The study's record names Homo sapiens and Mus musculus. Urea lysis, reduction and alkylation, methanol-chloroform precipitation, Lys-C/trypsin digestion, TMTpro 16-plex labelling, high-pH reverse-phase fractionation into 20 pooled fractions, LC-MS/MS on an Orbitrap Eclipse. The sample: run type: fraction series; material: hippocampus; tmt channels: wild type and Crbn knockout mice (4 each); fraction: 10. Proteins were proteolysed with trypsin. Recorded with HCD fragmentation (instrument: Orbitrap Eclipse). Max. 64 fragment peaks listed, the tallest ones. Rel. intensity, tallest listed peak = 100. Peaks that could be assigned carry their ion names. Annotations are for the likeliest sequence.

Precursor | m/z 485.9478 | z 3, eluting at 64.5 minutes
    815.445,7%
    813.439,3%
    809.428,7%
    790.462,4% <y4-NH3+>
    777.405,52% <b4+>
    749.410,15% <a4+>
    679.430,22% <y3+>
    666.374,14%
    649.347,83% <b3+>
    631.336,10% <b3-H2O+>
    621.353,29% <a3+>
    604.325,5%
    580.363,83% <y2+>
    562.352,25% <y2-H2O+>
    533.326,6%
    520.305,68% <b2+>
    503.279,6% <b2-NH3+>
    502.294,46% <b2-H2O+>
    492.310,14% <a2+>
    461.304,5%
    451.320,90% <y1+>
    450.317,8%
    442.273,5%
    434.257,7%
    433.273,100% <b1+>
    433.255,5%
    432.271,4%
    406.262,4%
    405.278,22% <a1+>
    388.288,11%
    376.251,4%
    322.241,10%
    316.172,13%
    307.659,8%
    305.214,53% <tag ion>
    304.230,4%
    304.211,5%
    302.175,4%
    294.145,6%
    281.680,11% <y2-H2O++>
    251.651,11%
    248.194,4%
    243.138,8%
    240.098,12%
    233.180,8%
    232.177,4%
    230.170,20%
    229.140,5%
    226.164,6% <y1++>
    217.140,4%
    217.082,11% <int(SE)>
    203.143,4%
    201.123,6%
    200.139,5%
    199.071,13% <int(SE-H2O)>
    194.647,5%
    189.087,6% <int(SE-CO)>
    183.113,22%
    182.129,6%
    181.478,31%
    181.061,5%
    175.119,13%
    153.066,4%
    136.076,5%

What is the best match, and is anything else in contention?
1) (+304.21)-QSEQVEK(+304.21), probability 0.99

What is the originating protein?
Clathrin light chain B (CLTB, P09497, Homo sapiens), residues 143 to 149 (shared; other genes: 1).

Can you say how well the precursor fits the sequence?
The error is -0.7 ppm, given a calculated m/z of 485.9481.

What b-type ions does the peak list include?
b1, b2, b3 and b4.